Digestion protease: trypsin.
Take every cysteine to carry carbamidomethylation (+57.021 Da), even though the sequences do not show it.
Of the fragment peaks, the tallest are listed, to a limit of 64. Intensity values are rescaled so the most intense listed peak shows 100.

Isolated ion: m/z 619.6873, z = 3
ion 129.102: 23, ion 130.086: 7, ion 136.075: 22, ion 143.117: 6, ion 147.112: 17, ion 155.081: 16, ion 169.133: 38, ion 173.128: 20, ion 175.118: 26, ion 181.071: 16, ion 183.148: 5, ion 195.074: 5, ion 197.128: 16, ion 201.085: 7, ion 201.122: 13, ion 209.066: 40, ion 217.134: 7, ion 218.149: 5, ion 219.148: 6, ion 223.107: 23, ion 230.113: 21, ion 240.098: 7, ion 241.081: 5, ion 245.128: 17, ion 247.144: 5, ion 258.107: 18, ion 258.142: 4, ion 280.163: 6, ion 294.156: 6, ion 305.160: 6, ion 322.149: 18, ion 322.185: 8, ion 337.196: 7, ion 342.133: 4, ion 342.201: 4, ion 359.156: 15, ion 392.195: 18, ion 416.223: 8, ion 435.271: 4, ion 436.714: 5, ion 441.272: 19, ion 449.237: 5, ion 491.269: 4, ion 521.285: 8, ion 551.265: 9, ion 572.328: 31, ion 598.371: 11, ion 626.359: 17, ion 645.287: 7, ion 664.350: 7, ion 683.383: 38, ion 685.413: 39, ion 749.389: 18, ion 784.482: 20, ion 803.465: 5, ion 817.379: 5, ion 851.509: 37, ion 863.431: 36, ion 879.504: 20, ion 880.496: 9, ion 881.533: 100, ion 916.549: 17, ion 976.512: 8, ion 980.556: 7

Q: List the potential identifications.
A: GLGHGVLDNLPVLHIFR (0.99)

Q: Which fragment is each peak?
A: 143.117 (a2), 175.118 (y1), 294.156 (internal-HGV), 305.160 (y2-NH3), 322.185 (y2), 435.271 (y3), 441.272 (y7^2+), 521.285 (b6), 572.328 (y4), 685.413 (y5), 749.389 (b8), 784.482 (y6), 863.431 (b9), 881.533 (y7), 976.512 (b10)

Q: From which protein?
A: Alpha-mannosidase (5575653, A0A6I8TLI4, Aedes aegypti), residues 970 to 986 (other genes whose proteins hold it: 1).